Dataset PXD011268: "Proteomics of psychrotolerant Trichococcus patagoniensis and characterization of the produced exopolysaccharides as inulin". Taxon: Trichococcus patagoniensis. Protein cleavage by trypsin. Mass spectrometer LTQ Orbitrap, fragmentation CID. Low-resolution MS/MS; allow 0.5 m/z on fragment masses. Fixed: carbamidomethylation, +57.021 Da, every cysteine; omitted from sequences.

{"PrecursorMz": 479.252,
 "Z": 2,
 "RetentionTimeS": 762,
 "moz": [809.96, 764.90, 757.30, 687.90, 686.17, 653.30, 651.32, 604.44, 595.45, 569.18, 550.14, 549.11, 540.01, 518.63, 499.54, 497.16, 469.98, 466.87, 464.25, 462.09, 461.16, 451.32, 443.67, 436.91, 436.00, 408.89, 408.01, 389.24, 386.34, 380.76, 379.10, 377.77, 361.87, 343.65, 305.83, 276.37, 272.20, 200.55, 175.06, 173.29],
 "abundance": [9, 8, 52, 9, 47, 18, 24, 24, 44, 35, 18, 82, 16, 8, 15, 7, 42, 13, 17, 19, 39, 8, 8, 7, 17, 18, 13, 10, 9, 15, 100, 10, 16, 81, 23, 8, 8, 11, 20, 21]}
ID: SLAHCITR [firm]
Calculated monoisotopic mass: 956.4862 Da
Bonds covered: 5 of 7
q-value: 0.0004
Interpreted peaks:
y1	175.06
b3	272.20
y5++	343.65
y6++	379.10
y3	389.24
precursor-H2O++	469.98
y4	549.11
y4 13C	550.14
b5	569.18
y5	686.17
y6	757.30